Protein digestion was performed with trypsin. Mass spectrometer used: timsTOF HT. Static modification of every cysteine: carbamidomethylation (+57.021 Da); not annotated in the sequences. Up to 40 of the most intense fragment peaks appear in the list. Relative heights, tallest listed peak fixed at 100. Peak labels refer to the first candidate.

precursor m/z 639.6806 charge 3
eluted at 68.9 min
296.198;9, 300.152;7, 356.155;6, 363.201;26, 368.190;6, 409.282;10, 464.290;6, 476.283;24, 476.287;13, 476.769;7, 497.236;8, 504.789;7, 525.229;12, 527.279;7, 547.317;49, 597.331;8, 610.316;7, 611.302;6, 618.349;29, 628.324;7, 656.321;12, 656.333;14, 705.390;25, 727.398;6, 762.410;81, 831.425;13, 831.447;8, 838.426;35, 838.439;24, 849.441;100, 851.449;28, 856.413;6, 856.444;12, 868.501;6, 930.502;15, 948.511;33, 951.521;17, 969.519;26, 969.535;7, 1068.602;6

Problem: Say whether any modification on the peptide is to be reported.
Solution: No, there is none to report.

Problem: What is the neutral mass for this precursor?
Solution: Neutral mass = 3 × (m/z − 1.00728) = 1916.020 Da.

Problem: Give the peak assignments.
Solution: 363.201 y3, 476.283 y4, 547.317 y5, 618.349 y6, 705.390 y7, 762.410 y8, 849.441 y9, 948.511 y10, 300.152 b3, 656.321 b7, 856.444 b9, 969.519 b10, 1068.602 b11, 831.425 y9-18, 930.502 y10-18, 525.229 b6-18, 838.426 b9-18, 951.521 b10-18

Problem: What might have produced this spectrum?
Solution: EGLGGEIVTLVSGSAALSTR
P(correct): 99%